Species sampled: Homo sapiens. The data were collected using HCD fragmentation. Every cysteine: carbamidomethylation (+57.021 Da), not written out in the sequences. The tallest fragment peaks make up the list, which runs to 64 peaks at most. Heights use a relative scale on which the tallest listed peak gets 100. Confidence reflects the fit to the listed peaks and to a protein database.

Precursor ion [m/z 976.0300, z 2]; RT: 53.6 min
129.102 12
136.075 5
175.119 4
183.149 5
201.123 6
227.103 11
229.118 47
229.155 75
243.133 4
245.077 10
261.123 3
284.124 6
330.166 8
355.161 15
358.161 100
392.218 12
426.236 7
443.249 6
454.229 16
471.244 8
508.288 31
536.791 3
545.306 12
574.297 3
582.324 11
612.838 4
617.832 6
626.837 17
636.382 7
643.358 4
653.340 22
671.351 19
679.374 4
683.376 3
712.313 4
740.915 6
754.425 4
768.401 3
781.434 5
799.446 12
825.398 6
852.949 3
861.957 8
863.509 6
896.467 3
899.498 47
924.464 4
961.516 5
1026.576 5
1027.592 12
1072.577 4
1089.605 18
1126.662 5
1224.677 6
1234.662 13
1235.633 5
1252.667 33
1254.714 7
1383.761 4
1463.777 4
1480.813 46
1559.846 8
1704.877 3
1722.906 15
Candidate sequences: {"IDELPEGAVKPPANKYPI": "99%"}
Mass error: -0.4 ppm; Intensity explained: 71%; Bonds covered: 10 of 17; Source protein: Hepatoma-derived growth factor-related protein 3 (HDGFL3, Q9Y3E1); Protein positions: 29-46; Precursor neutral mass: 1950.045 Da
Labelled peaks:
- imm Y, 136.075
- a2, 201.123
- internal-PE, 227.103
- b2, 229.118
- y2, 229.155
- internal-EL, 243.133
- internal-DE, 245.077
- internal-YP, 261.123
- internal-PEG, 284.124
- a3, 330.166
- internal-PEGA, 355.161
- b3, 358.161
- y3, 392.218
- a4, 443.249
- internal-PEGAV, 454.229
- b4, 471.244
- internal-PPANK, 508.288
- internal-PANKY, 574.297
- internal-PEGAVK, 582.324
- internal-PPANKY, 671.351
- y13-H2O 2+, 683.376
- y14 2+, 740.915
- b8, 825.398
- b16-H2O 2+, 852.949
- b16 2+, 861.957
- a9, 896.467
- y8, 899.498
- b9, 924.464
- y9, 1027.592
- y10, 1126.662
- y12, 1254.714
- y13, 1383.761
- y14-NH3, 1463.777
- y14, 1480.813
- b15, 1559.846
- b16, 1722.906